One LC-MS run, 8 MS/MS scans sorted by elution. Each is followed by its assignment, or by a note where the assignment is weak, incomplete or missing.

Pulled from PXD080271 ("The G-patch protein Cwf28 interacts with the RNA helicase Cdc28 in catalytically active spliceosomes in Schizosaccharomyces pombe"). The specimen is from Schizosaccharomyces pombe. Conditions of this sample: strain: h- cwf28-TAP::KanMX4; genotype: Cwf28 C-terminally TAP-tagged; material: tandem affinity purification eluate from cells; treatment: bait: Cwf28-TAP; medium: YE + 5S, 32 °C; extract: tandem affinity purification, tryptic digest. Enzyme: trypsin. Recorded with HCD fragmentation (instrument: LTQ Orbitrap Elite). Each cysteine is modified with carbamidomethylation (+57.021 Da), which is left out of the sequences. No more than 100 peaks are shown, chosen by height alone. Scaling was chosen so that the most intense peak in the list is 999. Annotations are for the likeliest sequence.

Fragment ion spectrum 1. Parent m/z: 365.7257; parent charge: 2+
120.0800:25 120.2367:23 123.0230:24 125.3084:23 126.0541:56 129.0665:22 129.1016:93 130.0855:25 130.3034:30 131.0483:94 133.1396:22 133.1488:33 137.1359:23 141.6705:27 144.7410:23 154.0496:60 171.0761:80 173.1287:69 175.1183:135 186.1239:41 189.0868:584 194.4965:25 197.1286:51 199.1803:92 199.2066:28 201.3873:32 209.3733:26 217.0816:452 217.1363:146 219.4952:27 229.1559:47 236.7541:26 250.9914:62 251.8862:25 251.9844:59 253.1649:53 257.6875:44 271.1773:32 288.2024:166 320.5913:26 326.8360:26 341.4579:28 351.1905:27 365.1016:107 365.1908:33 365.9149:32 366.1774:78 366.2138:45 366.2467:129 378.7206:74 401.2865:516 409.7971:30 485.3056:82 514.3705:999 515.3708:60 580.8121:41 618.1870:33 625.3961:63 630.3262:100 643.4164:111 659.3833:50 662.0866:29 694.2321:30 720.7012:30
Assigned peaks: none made
Best hit: unidentified
Precursor neutral mass: 729.437 Da

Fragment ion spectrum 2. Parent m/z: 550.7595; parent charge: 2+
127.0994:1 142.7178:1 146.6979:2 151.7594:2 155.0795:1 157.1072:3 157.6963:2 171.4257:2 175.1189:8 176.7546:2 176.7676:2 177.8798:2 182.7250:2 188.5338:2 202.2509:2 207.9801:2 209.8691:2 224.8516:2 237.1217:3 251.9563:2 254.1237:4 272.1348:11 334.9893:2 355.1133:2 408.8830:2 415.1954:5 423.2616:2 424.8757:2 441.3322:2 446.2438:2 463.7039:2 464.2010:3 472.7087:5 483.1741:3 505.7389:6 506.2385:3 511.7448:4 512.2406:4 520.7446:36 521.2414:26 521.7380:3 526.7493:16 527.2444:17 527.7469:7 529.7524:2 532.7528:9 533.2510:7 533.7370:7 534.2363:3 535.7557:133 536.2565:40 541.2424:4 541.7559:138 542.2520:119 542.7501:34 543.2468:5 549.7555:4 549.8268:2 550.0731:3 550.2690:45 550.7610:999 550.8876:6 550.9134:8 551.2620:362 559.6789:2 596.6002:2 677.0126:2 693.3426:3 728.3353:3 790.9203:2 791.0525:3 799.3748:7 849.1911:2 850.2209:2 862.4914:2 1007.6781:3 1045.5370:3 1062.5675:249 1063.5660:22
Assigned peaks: none made
Best hit: unknown
Precursor neutral mass: 1099.504 Da

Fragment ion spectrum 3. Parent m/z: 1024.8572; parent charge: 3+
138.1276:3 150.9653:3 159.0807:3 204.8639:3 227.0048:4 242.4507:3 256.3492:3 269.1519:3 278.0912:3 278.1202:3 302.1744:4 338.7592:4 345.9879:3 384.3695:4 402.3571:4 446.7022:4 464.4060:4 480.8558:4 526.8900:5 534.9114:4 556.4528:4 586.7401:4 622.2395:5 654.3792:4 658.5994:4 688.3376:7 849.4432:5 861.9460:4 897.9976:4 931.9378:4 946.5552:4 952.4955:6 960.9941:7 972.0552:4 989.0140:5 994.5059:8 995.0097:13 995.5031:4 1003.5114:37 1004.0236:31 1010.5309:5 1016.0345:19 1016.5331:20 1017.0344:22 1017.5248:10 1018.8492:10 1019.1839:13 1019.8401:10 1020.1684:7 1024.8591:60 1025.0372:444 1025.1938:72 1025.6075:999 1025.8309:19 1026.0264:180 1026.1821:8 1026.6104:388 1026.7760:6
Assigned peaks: none made
Best hit: none found
Precursor neutral mass: 3071.550 Da

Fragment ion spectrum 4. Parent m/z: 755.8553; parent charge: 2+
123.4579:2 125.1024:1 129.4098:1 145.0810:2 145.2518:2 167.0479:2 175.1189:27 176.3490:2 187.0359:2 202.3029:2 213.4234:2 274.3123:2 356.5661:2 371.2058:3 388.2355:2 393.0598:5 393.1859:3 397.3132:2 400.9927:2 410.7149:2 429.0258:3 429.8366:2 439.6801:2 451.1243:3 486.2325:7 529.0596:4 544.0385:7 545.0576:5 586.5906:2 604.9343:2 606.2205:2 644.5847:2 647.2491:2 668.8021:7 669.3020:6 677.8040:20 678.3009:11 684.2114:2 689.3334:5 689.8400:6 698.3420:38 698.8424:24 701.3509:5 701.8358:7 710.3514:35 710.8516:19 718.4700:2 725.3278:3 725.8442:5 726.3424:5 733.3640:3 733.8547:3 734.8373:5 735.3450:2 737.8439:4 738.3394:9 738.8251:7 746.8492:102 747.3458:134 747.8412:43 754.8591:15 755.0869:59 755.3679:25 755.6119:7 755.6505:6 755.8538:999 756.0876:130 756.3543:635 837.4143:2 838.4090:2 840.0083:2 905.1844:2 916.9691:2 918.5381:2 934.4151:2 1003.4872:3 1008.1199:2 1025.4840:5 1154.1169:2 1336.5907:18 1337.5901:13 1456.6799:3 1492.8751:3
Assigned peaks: none made
Best hit: unidentified
Precursor neutral mass: 1509.696 Da

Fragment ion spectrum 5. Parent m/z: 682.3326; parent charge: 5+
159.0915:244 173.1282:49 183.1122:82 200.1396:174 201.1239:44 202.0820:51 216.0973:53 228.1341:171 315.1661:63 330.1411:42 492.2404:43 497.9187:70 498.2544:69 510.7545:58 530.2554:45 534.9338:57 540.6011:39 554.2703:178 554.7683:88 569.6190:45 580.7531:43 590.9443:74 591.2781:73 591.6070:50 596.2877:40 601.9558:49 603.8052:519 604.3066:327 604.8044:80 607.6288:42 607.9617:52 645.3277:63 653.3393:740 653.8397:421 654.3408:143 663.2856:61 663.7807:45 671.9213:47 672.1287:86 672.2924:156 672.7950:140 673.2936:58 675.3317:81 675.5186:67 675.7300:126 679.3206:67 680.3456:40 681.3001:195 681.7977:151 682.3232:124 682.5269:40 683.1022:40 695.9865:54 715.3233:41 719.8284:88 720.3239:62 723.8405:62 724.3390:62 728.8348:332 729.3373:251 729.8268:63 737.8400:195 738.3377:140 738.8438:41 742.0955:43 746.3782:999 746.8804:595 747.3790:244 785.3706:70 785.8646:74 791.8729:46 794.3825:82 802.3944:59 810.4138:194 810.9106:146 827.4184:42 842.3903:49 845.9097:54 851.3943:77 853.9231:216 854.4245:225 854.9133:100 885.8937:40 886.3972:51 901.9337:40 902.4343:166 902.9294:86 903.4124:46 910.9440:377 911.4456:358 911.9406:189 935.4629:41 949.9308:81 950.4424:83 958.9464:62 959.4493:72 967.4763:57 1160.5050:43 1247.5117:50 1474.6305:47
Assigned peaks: none made
Best hit: none found
Precursor neutral mass: 3406.627 Da

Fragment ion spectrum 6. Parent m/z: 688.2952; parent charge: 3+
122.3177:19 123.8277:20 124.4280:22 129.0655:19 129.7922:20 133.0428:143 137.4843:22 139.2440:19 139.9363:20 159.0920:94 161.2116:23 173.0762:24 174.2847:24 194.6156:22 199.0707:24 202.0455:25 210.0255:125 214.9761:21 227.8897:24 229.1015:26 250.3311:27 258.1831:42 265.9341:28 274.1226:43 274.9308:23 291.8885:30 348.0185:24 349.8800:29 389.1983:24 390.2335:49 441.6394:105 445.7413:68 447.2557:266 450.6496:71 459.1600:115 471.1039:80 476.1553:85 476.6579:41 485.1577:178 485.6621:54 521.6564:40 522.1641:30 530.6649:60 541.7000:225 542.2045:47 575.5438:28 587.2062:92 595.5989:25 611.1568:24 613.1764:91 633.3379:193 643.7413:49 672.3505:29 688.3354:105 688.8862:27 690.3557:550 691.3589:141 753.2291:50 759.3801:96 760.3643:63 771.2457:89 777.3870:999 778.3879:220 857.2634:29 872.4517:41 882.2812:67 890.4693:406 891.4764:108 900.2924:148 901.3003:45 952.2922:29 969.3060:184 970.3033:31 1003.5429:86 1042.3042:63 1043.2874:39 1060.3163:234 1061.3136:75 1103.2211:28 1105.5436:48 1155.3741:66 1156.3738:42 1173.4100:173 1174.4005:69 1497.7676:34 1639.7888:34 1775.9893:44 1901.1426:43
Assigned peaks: none made
Best hit: unknown
Precursor neutral mass: 2061.864 Da

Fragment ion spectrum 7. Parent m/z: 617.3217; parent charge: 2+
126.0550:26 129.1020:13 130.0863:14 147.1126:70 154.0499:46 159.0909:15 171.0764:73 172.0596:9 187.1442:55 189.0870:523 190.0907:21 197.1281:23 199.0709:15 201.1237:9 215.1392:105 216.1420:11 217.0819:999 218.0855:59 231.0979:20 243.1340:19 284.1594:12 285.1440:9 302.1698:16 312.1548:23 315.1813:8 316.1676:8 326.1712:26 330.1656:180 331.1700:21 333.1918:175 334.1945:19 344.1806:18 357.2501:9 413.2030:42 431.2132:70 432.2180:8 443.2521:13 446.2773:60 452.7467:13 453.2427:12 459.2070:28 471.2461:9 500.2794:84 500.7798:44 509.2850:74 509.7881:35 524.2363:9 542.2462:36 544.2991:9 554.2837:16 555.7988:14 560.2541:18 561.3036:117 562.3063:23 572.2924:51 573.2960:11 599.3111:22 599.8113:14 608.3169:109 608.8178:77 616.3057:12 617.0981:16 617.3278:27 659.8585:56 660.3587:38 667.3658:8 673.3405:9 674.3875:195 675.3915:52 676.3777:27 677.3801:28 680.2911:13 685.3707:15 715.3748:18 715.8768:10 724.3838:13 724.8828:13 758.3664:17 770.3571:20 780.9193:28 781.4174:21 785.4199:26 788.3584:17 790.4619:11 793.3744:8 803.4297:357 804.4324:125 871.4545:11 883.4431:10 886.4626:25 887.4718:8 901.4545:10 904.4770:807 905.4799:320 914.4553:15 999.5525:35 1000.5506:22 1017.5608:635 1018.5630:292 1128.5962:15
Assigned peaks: none made
Best hit: no peptide assigned
Precursor neutral mass: 1232.629 Da

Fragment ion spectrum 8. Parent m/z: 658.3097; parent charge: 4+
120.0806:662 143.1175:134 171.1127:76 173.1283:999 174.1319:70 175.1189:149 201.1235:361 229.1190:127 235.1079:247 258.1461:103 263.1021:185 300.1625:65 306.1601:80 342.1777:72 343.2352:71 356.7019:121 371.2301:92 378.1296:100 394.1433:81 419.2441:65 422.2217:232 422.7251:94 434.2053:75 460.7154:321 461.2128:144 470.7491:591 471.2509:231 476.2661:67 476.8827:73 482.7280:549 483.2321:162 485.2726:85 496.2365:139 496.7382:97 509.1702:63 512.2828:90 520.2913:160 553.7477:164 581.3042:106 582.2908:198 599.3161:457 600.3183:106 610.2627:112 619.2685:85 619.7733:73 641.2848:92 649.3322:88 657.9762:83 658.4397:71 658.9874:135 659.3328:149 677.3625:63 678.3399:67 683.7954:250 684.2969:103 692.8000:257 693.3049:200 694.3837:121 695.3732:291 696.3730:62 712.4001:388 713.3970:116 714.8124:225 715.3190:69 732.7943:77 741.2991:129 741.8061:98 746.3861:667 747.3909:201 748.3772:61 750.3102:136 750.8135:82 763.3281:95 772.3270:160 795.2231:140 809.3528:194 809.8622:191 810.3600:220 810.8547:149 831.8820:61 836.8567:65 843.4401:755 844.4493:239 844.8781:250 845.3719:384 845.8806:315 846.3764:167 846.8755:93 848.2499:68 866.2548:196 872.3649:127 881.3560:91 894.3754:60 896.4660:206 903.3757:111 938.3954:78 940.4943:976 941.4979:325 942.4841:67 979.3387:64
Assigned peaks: none made
Best hit: unknown
Precursor neutral mass: 2629.210 Da